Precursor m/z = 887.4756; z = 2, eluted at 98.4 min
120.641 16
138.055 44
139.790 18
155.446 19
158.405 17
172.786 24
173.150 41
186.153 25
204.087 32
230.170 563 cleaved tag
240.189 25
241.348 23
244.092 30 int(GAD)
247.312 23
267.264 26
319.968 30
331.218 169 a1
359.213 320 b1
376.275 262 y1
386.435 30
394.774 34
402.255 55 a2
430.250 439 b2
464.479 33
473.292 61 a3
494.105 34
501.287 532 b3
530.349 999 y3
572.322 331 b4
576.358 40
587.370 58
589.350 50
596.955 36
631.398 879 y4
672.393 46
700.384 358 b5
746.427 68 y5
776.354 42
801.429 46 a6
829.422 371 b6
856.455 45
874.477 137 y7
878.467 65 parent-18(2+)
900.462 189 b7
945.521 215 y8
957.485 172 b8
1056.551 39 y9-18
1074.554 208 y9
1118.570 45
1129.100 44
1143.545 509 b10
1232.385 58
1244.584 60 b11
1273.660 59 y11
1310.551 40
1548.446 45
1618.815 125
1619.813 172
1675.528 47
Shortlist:
#1 [+229.1629]-EAAAQEAGADTPGK[+229.1629], 0.99
Chemical formula: C69[13C]8H126N18[15N]2O27
Source protein: Formin-like protein 1 (FMNL1, O95466)
Location: 1010-1023
Species: Homo sapiens
Order not fixed by the main ion series: P12-G13

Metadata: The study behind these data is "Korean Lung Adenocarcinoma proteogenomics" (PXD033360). The sample under study is from Homo sapiens. Sample conditions: material: lung tissue; clinical group: never-smoker lung adenocarcinoma without EGFR or ALK alteration; extract: tryptic peptides, high-pH reversed-phase fraction, global proteome; fraction: 11. Cleavage enzyme: trypsin. The instrument was Q Exactive, and the fragmentation method was HCD.